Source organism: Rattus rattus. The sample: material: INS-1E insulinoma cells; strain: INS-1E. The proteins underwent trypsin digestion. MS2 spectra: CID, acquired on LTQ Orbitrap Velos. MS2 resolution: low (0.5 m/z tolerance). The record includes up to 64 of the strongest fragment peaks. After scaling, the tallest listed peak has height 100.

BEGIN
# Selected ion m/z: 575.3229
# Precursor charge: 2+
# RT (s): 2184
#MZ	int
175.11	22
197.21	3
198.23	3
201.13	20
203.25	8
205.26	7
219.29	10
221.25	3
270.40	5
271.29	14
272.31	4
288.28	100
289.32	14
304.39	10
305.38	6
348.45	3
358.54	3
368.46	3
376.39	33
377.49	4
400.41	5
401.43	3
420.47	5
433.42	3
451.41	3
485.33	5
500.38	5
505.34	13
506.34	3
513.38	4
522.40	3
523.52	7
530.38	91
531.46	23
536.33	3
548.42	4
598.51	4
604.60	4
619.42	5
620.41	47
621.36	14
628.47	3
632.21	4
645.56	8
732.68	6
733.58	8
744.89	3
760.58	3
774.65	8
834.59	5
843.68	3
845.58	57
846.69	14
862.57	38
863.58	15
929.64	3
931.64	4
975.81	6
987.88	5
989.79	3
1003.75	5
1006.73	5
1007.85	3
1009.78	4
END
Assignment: (+304.21)-AEDLELR (prob. 0.99)
Mods: an iTRAQ 8-plex tag on the N-terminus
Monoisotopic mass: 1148.6344 Da
Explained intensity: 63%
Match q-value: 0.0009
Peak assignments: 288.28 (y2) | 530.38 (y4) | 620.41 (b3) | 862.57 (b5) | 376.39 (b1) | 531.46 (y4 iso1) | 175.11 (y1) | 863.58 (b5 iso1) | 271.29 (y2-NH3) | 621.36 (b3 iso1) | 505.34 (b2) | 774.65 (y6) | 645.56 (y5) | 733.58 (b4) | 975.81 (b6) | 400.41 (y3-NH3) | 270.40 (y2-H2O) | 377.49 (b1 iso1) | 513.38 (y4-NH3) | 506.34 (b2 iso1) | 628.47 (y5-NH3) | 348.45 (a1)